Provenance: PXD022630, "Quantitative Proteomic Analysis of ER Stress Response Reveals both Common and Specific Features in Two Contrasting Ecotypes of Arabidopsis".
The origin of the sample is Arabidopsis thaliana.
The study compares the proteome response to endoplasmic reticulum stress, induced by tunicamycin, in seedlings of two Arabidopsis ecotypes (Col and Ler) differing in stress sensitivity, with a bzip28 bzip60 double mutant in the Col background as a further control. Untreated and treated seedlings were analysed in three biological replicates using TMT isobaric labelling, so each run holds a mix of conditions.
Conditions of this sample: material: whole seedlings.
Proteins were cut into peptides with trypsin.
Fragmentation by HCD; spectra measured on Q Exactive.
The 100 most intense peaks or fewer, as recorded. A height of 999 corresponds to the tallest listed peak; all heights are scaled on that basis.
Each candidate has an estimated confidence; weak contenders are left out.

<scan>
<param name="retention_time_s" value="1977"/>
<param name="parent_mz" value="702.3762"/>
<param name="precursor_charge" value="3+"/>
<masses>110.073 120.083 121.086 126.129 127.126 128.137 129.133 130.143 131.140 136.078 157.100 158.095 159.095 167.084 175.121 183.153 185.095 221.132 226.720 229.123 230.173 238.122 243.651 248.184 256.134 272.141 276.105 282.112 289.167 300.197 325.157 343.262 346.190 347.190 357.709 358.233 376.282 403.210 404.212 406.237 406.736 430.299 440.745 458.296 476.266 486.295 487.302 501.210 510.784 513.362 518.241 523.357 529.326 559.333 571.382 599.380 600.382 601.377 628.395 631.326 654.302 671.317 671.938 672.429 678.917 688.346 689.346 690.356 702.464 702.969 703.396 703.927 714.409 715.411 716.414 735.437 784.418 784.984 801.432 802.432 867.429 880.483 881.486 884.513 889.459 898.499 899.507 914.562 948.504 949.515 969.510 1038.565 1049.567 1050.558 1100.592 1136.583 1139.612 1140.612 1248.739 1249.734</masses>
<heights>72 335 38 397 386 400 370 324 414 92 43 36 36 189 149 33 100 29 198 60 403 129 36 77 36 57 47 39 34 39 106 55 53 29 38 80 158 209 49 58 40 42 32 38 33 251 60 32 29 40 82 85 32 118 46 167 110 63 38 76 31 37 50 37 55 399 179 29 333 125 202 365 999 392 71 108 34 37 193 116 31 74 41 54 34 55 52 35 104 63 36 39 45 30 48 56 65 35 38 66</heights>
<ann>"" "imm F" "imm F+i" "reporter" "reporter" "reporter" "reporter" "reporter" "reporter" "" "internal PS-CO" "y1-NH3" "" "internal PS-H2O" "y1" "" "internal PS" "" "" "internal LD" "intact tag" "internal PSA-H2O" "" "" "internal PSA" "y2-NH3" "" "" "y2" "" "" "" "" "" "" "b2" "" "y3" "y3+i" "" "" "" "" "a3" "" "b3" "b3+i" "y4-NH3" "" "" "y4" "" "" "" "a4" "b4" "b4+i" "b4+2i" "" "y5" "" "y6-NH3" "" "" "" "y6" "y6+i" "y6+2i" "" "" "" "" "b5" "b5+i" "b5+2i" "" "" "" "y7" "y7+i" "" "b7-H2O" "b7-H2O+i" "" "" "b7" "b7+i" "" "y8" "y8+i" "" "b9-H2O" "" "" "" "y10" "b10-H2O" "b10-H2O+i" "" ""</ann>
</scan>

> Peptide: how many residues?
It contains 18 residues.

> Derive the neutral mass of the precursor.
Computed: 2104.107 Da. Method: (m/z − 1.00728) × 3.

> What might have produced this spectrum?
[TMT6plex]-GAQLDPSASTFLGLDNNR [99%]

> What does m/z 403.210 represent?
The signal at m/z 403.210 is annotated y3: the last 3 residues (NNR), charge 1+.

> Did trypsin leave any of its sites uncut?
No.